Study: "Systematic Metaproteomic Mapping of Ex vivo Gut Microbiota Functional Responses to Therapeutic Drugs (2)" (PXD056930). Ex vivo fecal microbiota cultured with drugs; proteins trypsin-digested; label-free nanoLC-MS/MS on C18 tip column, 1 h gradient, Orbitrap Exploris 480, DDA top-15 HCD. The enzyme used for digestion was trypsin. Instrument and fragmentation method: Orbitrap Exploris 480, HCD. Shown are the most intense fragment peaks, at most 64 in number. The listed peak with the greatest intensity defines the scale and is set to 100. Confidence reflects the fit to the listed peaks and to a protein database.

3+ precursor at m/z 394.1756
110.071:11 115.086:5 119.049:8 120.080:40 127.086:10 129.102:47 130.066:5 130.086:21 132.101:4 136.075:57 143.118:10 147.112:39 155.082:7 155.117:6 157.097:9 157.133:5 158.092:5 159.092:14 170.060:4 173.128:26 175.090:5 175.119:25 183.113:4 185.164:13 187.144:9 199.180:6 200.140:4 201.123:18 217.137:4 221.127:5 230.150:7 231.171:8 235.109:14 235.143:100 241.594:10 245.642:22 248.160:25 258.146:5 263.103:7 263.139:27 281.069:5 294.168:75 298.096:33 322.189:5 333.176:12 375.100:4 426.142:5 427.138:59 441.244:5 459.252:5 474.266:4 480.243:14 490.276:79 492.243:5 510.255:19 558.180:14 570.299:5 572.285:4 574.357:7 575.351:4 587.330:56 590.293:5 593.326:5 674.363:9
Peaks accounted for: 147.112 [y_1 +K], 248.160 [y_2 +T], 510.255 [y_4 +DF], 298.096 [b_2 +C[Carbamidomethyl]H], 427.138 [b_3 +E], 558.180 [b_4 +M], 129.102 [y_1-H2O], 130.086 [y_1-NH3], 230.150 [y_2-H2O], 492.243 [y_4-H2O], 110.071 [immonium H], 120.080 [immonium F]
Best match: C[Carbamidomethyl]HEMIDFTK
Certainty: 0.99
PTMs: carbamidomethylation on C1
Formula: C50H77N13O16S2
Bond coverage: 6 of 8
Neutral mass: 1179.505 Da